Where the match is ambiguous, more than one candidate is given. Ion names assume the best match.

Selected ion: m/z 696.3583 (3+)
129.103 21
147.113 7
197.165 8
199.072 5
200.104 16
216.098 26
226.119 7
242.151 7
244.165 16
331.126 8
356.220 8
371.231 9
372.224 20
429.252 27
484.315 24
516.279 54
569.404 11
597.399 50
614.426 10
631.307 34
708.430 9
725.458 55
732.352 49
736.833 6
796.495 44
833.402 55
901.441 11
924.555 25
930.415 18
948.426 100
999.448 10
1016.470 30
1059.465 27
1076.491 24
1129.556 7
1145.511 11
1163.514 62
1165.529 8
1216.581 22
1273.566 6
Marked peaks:
129.103: y(1)-18
147.113: y(1)
200.104: QA internal
216.098: QS internal
226.119: PQ internal
242.151: LQ internal
331.126: SQD internal
356.220: LEL internal
371.231: b(3)
372.224: y(3)
429.252: y(4)
484.315: b(4)
516.279: y(5)
569.404: a(5)
597.399: b(5)
631.307: y(6)
708.430: b(6)-17
725.458: b(6)
732.352: y(7)
736.833: y(14)-18^2
796.495: b(7)
833.402: y(8)
924.555: b(8)
930.415: y(9)-18
948.426: y(9)
1059.465: y(10)-17
1076.491: y(10)
1145.511: y(11)-18
1163.514: y(11)
1273.566: y(12)-18
ID: KLELLQAQSQDTTDSGPQK (prob. 0.99)
Modified residues: none | Chemical formula: C87H147N25O34 | Calculated monoisotopic mass: 2086.0542 Da | Share of listed intensity explained: 87% | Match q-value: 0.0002 | Protein match: RNA helicase (LOC113504108, A0A7E5WMR1) | Residues the ladder does not order: K1-E3, P17-Q18

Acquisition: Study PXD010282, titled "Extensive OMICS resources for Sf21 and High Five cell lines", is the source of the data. The study's record names Spodoptera frugiperda and Trichoplusia ni. Sample details: strain: High Five; material: cells; extract: tryptic peptides, high pH reversed-phase prefractionated; method: MaxQuant Andromeda peak list, HCD FTMS. For digestion, trypsin was used. The peak lists were processed by MaxQuant, which moves fragments of known charge to their 1+ m/z.